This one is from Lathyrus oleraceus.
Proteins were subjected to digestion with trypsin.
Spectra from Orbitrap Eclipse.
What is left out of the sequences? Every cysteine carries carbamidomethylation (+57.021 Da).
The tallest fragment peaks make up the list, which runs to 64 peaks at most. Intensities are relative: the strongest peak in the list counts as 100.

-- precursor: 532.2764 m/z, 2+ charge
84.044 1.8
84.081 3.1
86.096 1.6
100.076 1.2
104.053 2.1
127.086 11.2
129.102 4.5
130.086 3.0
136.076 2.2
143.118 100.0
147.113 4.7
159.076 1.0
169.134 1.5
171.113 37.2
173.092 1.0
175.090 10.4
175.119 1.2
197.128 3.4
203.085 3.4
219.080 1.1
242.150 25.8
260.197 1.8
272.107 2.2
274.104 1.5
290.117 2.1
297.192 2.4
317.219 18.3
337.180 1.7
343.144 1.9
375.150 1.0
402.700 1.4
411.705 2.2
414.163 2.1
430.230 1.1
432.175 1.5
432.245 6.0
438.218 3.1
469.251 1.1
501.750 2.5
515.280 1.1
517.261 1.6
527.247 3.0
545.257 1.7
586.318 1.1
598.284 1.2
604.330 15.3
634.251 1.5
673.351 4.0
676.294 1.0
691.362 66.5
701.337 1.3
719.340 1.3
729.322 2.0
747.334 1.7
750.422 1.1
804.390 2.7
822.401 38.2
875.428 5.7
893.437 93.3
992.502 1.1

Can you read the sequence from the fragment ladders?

The 2+ precursor at m/z 532.2764 corresponds to a neutral mass of 1062.538 Da.

y series, read from the C-terminus, starting from water plus a proton (19.018):
y1 147.113: +128.095 = K
y2 260.197: +113.084 = L/I
y3 317.219: +57.022 = G
y4 432.245: +115.026 = D
y6 604.330: +172.085 = a gap (could be A + T, in either order)
y7 691.362: +87.032 = S
y8 822.401: +131.039 = M
y9 893.437: +71.036 = A
y10 992.502: +99.065 = V
MH+ exceeds the last y ion by 71.04, corresponding to A

b ions, from the N-terminus, starting at a proton (1.007):
b2 171.113: +170.106 = a gap (could be A + V, or G + L/I, in either order)
b3 242.150: +71.037 = A
b(n) 747.334: +505.184 = a gap of unknown composition
From the last b ion to the whole peptide (MH+ - H2O): 298.20 = a gap of unknown composition

These steps get as far as AVAMS[gap 172.085]DGLK, leaving the gaps open. Each L may be isoleucine.

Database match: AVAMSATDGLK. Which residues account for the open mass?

AT accounts for the 172.085 gap (calc. 172.085).
Whole peptide: calculated 1062.538 Da, measured 1062.538.

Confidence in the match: near certain
Ion assignments:
84.081 → imm K-NH3
86.096 → imm L/I
104.053 → imm M
129.102 → y1-H2O
130.086 → y1-NH3
143.118 → a2
147.113 → y1
159.076 → int. SA
171.113 → b2
173.092 → int. AT
175.090 → int. AM-CO
203.085 → int. AM
219.080 → int. MS
242.150 → b3
260.197 → y2
272.107 → int. AMS-H2O
274.104 → int. TDG
290.117 → int. AMS
317.219 → y3
337.180 → y7-H2O(2+)
375.150 → int. SATD
402.700 → y8-H2O(2+)
411.705 → y8(2+)
432.245 → y4
438.218 → y9-H2O(2+)
515.280 → y5-H2O
586.318 → y6-H2O
604.330 → y6
673.351 → y7-H2O
691.362 → y7
719.340 → a8
729.322 → b8-H2O
747.334 → b8
804.390 → y8-H2O
822.401 → y8
875.428 → y9-H2O
893.437 → y9
992.502 → y10